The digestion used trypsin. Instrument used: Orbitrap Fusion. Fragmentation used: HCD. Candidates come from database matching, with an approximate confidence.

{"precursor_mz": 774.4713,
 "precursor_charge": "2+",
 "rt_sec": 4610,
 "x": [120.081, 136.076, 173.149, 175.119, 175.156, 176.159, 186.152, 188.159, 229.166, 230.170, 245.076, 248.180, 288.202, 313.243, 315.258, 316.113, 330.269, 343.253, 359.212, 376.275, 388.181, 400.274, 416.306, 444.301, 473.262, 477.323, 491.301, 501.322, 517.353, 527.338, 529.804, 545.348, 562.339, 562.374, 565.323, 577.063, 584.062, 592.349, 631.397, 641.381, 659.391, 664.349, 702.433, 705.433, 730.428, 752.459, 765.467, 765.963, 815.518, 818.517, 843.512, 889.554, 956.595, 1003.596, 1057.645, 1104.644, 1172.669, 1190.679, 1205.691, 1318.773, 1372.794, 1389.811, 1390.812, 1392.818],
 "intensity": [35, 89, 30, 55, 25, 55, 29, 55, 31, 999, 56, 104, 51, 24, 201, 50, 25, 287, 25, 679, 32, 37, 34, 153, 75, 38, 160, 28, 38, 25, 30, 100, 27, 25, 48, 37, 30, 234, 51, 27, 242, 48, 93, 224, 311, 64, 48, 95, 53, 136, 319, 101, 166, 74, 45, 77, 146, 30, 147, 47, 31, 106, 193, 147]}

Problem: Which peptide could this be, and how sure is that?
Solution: [+229.1629]-LTTNALLTDK[+229.1629]
ID confidence: secure

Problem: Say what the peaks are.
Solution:
mz,ion
376.275,y1
491.301,y2
592.349,y3
705.433,y4
818.517,y5
889.554,y6
1003.596,y7
1104.644,y8
1205.691,y9
343.253,b1
444.301,b2
545.348,b3
659.391,b4
730.428,b5
843.512,b6
956.595,b7
1057.645,b8
1172.669,b9
527.338,b3-H2O
641.381,b4-H2O
315.258,a1
416.306,a2
517.353,a3
631.397,a4
702.433,a5
815.518,a6
765.467,precursor-H2O 2+
765.963,precursor-NH3 2+
388.181,int(TTNA)
230.170,whole tag